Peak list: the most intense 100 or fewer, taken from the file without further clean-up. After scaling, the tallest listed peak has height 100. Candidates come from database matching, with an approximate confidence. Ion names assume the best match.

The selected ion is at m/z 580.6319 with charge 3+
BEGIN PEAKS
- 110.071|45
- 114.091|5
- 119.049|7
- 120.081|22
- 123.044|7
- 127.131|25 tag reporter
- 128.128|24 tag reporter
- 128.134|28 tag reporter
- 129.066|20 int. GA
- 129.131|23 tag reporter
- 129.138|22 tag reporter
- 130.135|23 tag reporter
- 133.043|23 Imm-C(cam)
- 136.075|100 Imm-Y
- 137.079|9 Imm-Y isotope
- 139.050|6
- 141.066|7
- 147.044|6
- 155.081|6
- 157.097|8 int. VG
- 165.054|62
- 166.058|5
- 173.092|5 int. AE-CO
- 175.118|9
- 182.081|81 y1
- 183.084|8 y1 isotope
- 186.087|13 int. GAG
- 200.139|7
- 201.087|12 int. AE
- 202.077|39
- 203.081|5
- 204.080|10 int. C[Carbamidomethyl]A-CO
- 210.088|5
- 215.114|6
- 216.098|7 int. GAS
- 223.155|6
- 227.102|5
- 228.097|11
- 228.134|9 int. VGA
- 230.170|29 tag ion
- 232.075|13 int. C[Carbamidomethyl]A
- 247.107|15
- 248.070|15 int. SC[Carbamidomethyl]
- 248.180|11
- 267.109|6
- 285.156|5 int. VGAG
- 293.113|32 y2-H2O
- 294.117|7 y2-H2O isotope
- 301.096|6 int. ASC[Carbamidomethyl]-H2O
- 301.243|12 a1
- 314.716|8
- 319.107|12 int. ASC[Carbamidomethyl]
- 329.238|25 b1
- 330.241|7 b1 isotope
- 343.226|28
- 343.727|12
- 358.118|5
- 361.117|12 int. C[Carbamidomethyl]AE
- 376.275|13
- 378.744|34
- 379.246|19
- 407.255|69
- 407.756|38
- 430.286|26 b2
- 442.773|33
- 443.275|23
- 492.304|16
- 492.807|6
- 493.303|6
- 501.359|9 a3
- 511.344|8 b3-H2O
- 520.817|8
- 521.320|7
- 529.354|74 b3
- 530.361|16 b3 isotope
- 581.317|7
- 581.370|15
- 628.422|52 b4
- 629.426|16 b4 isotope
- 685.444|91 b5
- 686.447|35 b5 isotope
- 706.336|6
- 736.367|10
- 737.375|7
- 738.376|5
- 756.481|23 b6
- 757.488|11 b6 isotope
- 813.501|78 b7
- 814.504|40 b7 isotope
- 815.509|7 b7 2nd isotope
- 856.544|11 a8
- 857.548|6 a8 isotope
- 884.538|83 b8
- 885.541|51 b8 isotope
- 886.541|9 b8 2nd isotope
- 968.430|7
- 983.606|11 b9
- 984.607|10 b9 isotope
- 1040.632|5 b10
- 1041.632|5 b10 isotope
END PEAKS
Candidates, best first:
1. [TMT6plex]-VTVVGAGAVGASC[Carbamidomethyl]AEY	secure
Modified residues: a TMT 6/10/11-plex tag on the N-terminus and carbamidomethylation on C13
Calculated mass: 1738.8763 Da
Precursor error: -1.4 ppm

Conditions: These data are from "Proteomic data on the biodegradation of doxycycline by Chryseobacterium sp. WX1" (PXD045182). The origin of the sample is Chryseobacterium sp. P567. Conditions of this sample: strain: WX1; material: cells; time: 24 h; medium: doxycycline degradation medium. Digestion: trypsin. Precursors were fragmented using HCD; instrument: Orbitrap Exploris 480.